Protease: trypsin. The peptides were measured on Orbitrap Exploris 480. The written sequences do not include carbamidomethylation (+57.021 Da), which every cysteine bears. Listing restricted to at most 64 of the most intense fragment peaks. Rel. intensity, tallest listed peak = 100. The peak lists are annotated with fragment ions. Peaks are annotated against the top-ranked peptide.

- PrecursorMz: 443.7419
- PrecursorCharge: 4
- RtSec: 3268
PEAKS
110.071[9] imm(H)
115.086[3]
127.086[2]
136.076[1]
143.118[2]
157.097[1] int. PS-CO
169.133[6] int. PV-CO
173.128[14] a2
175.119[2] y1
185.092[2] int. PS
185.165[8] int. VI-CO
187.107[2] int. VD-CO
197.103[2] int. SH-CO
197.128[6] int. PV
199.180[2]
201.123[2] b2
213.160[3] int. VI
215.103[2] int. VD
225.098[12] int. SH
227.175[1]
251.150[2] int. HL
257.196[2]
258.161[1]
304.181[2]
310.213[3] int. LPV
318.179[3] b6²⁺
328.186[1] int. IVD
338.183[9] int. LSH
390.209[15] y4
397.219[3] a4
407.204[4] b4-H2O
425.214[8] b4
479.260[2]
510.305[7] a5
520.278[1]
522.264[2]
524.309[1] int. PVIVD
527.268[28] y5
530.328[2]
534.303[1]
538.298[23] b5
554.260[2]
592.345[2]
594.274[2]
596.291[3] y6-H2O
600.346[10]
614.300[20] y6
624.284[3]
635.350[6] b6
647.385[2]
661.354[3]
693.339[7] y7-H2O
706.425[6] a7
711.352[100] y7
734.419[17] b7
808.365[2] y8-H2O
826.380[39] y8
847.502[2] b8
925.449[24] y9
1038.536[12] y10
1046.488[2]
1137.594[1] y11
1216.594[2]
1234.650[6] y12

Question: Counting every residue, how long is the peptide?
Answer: Residues: 17.

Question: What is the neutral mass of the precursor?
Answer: From (m/z − 1.00728) × 4 we get 1770.938 Da.

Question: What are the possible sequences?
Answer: SLSHLPVIVDPSHGTGR
Match confidence: 99%

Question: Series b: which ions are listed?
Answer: b2, b4, b5, b6, b7 and b8.

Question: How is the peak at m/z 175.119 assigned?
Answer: The peak at m/z 175.119 comes from y1, that is, the last residue (R), charge 1+.

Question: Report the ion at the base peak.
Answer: The peak at m/z 711.352 comes from y7, that is, the last 7 residues (PSHGTGR), charge 1+.

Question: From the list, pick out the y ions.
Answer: y1, y4, y5, y6, y7, y8, y9, y10, y11 and y12.